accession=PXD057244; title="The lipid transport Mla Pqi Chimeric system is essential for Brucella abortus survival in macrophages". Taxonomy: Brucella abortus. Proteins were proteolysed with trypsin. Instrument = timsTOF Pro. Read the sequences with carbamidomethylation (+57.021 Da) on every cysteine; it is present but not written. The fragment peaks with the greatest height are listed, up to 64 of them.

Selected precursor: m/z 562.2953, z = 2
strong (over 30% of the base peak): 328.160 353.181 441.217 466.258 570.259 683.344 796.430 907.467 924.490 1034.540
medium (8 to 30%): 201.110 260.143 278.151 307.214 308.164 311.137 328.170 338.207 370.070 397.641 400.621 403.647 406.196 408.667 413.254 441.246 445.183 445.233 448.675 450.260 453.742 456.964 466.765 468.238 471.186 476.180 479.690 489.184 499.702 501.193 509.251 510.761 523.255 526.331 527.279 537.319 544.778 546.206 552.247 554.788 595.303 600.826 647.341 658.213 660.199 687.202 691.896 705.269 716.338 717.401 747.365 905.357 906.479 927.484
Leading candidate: AQQLLEYMK
How sure: 99%
Close rivals: n/a
Elemental formula: C50H82N12O15S
Monoisotopic mass: 1122.5743 Da
Precursor mass error: +1.5 ppm
Protein's organism: Brucella abortus
Order not shown by the fragments: A1-Q2, M8-K9
Marked peaks: 278.15 y2+ | 441.22 y3+ | 570.26 y4+ | 683.34 y5+ | 796.43 y6+ | 924.49 y7+ | 328.16 b3+ | 441.25 b4+ | 260.14 y2-H2O+ | 552.25 y4-H2O+ | 906.48 y7-H2O+ | 907.47 y7-NH3+ | 453.74 y7-H2O++ | 1034.54 y8-H2O+ | 311.14 b3-NH3+ | 413.25 a4+ | 406.20 internal LEY